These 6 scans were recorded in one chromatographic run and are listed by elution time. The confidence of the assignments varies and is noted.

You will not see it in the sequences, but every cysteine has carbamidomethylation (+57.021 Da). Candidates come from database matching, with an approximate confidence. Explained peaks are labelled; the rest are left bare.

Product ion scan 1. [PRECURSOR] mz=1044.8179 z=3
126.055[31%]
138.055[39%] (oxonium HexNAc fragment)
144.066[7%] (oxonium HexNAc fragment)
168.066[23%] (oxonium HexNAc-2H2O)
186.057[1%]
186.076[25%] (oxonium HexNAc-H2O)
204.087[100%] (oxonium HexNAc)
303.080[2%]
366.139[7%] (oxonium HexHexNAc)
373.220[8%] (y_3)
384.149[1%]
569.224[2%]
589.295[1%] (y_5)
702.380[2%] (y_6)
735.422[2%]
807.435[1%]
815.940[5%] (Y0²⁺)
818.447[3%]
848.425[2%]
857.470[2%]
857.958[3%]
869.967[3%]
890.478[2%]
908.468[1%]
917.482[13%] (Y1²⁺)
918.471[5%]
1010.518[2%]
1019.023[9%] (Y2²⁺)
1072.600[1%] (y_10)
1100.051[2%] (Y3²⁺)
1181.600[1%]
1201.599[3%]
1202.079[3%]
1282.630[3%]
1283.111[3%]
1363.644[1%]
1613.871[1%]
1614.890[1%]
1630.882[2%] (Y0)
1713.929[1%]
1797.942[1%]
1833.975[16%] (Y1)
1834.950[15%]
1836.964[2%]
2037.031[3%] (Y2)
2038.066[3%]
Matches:
1) GKAN[Glycan:HexNAc5Hex3]STGTLVITDPTR	90%

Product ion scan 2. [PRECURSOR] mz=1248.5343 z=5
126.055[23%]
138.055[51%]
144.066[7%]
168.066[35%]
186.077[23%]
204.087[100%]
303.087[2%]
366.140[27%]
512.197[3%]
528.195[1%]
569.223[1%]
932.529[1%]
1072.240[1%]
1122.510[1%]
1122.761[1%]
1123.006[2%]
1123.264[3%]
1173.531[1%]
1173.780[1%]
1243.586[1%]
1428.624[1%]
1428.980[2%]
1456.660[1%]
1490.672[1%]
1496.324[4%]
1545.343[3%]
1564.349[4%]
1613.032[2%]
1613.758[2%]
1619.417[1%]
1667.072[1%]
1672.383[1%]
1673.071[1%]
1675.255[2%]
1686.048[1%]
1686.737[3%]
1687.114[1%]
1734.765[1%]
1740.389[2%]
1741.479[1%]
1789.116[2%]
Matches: not identified

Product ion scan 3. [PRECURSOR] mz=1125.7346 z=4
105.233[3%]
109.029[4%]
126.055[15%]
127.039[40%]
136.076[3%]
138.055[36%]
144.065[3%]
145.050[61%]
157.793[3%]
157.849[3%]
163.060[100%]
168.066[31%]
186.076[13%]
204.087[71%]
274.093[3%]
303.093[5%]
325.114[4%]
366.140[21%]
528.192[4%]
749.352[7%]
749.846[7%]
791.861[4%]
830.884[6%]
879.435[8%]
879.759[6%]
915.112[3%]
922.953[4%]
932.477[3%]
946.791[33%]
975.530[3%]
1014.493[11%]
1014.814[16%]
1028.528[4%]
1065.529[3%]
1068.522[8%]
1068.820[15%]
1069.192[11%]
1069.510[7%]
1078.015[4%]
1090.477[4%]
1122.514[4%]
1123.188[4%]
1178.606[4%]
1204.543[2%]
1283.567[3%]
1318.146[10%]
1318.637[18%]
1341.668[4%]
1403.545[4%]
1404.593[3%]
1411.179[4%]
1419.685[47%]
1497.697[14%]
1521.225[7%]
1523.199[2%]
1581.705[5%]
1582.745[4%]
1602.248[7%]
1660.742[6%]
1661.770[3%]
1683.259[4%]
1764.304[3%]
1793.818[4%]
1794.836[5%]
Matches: unknown

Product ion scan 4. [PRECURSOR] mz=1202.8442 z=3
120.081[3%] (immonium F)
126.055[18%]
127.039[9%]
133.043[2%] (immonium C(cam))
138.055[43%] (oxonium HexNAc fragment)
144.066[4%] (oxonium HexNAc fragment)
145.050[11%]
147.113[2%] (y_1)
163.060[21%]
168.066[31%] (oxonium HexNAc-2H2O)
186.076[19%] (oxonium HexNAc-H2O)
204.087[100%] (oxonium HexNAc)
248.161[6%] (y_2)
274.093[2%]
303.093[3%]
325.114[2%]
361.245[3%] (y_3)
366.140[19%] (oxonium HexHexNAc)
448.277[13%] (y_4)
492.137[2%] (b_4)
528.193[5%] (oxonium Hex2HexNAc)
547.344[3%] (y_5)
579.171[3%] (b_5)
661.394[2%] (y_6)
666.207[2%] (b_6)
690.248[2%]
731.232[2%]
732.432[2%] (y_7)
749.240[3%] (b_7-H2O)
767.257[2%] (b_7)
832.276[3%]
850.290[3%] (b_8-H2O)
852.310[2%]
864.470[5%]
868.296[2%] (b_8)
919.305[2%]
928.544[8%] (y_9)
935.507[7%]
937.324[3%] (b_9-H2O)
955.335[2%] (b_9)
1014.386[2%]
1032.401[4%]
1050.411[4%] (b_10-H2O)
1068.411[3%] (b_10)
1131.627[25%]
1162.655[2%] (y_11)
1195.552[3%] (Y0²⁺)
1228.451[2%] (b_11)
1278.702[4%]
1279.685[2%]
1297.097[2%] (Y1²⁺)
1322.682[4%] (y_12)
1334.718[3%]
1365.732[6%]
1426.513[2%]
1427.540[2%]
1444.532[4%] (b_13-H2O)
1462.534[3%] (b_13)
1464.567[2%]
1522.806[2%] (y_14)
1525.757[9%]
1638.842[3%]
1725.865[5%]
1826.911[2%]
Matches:
1) TDCDSSTTSLCSFPVAN[Glycan:HexNAc2Hex5]VSLTK	90%

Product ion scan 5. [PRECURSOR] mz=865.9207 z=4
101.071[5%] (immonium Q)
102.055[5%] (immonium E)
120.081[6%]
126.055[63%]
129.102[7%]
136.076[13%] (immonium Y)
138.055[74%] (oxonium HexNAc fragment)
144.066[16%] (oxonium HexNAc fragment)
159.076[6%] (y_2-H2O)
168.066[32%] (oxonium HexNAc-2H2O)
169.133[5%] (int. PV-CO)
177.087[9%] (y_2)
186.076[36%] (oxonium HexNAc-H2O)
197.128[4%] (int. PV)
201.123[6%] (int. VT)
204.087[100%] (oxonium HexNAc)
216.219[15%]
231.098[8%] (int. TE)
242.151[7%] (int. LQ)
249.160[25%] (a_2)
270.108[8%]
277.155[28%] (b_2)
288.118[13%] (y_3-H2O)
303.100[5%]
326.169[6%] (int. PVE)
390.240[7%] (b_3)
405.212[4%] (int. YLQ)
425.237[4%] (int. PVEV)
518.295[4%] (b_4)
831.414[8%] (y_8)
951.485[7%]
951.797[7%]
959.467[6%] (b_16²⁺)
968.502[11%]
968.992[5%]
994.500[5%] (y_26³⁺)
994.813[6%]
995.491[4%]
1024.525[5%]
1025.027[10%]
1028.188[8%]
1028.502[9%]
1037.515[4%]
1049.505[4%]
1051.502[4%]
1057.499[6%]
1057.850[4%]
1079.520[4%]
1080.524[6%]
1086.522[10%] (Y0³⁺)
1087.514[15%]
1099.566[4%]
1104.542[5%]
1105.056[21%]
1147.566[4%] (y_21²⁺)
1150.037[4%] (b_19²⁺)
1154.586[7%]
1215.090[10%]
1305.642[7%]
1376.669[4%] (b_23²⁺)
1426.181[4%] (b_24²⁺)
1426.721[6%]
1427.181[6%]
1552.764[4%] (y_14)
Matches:
1) LYLQMWEHYAAGNKPDHMIKPVEVTESA plus O-linked sugar of composition HexNAc1 (+203.079 Da), site not determined	90%

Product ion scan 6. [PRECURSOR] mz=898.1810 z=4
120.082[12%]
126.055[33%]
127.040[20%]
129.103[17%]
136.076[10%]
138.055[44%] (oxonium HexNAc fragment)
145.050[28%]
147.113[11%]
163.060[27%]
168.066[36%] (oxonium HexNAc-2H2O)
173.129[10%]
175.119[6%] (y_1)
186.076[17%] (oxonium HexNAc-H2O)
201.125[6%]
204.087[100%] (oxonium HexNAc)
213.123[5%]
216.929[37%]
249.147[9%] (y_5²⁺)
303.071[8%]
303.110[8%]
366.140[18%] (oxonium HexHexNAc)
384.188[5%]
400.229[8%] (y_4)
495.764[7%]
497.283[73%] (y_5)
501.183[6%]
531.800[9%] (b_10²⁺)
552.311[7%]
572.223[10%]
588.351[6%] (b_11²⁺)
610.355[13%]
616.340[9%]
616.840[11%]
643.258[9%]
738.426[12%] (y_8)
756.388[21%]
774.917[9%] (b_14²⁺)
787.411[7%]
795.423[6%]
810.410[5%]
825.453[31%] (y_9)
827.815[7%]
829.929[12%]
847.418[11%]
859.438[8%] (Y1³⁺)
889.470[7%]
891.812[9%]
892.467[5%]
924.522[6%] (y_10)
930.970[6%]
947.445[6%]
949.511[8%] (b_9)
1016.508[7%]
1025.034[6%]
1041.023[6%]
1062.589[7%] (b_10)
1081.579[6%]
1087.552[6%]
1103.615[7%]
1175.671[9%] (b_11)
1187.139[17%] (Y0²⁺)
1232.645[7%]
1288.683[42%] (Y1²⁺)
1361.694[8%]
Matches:
1) RIGPGEPLELLCNVSGALPPAGR, glycosylated (about 1216 Da of glycan, composition uncertain)	90%

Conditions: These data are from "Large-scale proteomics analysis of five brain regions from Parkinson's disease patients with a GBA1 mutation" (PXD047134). The sample was obtained from Homo sapiens. The sample: material: brain tissue; clinical group: idiopathic Parkinson's disease. The peptides come from proteins digested with trypsin. Recorded with HCD fragmentation (instrument: Q Exactive HF).